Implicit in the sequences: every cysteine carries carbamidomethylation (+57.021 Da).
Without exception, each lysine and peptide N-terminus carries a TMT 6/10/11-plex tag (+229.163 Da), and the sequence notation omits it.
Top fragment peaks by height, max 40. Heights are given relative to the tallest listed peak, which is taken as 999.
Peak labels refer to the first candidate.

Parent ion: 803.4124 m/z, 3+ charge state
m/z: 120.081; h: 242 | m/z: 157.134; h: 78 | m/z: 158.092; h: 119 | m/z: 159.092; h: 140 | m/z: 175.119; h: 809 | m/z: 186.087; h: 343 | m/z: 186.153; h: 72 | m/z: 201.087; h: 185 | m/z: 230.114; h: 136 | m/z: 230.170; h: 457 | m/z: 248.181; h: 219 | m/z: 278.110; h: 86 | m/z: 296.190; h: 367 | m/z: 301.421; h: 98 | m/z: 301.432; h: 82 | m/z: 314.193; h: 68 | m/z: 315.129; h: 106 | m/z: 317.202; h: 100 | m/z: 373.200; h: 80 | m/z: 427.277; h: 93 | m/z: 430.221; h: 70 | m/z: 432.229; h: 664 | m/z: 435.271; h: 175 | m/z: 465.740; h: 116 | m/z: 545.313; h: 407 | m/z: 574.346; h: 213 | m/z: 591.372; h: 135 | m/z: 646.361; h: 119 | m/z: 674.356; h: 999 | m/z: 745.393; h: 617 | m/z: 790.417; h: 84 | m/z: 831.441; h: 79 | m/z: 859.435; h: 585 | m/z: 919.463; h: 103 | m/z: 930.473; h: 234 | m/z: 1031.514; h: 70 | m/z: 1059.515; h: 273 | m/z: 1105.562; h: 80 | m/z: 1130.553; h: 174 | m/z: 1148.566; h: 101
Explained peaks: 175.119 (y1+); 591.372 (y4+); 296.190 (y4++); 317.202 (b1+); 432.229 (b2+); 545.313 (b3+); 674.356 (b4+); 745.393 (b5+); 859.435 (b6+); 930.473 (b7+); 1059.515 (b8+); 1130.553 (b9+); 158.092 (y1-NH3+); 314.193 (y2-NH3+); 427.277 (y3-NH3+); 574.346 (y4-NH3+); 790.417 (y6-NH3+); 919.463 (y7-NH3+); 1148.566 (y9-NH3+); 646.361 (a4+); 831.441 (a6+); 1031.514 (a8+); 186.087 (int. AN); 201.087 (int. EA); 230.114 (int. TQ); 315.129 (int. EAN); 120.081 (Imm-F); 230.170 (cleaved tag)
Putative IDs: {"SDLEANAEALTQETDFLRR": 0.99}
Monoisotopic mass: 2407.2182 Da | Precursor mass error: -1.2 ppm | Order not fixed by the main ion series: L10-D15, F16-R18

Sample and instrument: Organism(s): Mus musculus. Experimental condition: run type: fraction series; material: hippocampus; time: 12 months of age; extract: RIPA-insoluble fraction (8 M urea, 2% SDS); tmt mix: wild type and N40K transgenic; fraction: 30. The proteins had been digested by trypsin. Fragmentation was carried out by HCD, with Q Exactive HF as the instrument.